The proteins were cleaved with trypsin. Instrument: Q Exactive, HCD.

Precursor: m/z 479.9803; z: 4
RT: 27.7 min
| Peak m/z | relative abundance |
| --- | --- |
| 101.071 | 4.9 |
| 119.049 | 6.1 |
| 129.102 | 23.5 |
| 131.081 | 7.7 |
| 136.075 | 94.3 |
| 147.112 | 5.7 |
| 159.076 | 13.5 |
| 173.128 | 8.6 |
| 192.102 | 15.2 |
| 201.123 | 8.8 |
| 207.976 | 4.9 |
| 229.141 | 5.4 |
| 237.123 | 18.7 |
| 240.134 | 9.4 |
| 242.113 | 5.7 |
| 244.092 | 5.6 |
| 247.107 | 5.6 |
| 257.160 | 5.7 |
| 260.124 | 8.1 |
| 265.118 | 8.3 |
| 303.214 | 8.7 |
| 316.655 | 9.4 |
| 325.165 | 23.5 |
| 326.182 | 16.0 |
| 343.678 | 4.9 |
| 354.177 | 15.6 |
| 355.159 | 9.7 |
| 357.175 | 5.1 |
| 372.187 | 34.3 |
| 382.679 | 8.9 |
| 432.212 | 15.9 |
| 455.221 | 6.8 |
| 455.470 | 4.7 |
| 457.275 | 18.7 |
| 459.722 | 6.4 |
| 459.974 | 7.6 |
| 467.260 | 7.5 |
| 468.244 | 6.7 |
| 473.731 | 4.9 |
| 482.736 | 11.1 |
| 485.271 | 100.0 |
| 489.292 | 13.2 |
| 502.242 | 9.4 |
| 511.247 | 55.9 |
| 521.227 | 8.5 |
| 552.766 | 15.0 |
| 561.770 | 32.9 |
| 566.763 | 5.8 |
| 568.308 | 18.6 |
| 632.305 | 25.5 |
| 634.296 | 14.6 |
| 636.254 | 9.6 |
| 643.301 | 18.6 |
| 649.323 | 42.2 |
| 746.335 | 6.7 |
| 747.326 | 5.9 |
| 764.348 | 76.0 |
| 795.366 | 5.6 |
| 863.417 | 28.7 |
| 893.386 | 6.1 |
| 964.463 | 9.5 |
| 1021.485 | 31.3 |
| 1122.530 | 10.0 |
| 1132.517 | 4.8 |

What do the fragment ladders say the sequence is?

Precursor: m/z 479.9803; charge: 4+; neutral mass: 1915.892 Da.

y series, read from the C-terminus, starting from water plus a proton (19.018):
y1 147.112: +128.094 = K
y2 303.214: +156.102 = R
y3 489.292: +186.078 = W
y4 649.323: +160.031 = C(+57.02)
y5 764.348: +115.025 = D
y6 863.417: +99.069 = V
y7 964.463: +101.046 = T
y8 1021.485: +57.022 = G
y9 1122.530: +101.045 = T
Final y -> MH+: 794.37 = a gap that this step does not resolve

b series, reading in from the N-terminus, initial value a proton (1.007):
b? 257.160: +256.153 = a gap consistent with K + Q
b? 372.187: +115.027 = D
b? 485.271: +113.084 = L/I
b? 632.305: +147.034 = M(+15.99)
b? 795.366: +163.061 = Y

That gives [gap 256.153]DLM(ox)YTGTVDC(cam)WRK; these steps do not settle the rest. I and L are not distinguished.

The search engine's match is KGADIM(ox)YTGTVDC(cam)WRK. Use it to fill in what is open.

256.153 = KGA (calculated 256.154)
Peptide mass: 1915.892 Da (calculated).

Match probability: 99%
Peak assignments:
y1-H2O: 129.10
internal TG-CO: 131.08
imm. Y: 136.08
y1: 147.11
internal TG: 159.08
internal TV-CO: 173.13
internal TV: 201.12
internal YT-CO: 237.12
b3-NH3: 240.13
internal TGT-H2O: 242.11
internal GAD: 244.09
internal YT-H2O: 247.11
b3: 257.16
internal TGT: 260.12
internal YT: 265.12
y2: 303.21
b6++: 316.66
y4++: 325.17
b4-H2O: 354.18
b4-NH3: 355.16
internal GADI: 357.18
b4: 372.19
y5++: 382.68
y6++: 432.21
a5: 457.28
b5-H2O: 467.26
b5-NH3: 468.24
y7-H2O++: 473.73
y7++: 482.74
b5: 485.27
y3: 489.29
y8-H2O++: 502.24
y8++: 511.25
y9-H2O++: 552.77
y9++: 561.77
b6-CH4SO: 568.31
b6: 632.31
y10-H2O++: 634.30
y10++: 643.30
y4: 649.32
y5-H2O: 746.34
y5-NH3: 747.33
y5: 764.35
b7: 795.37
y6: 863.42
y7: 964.46
y8: 1021.49
y9: 1122.53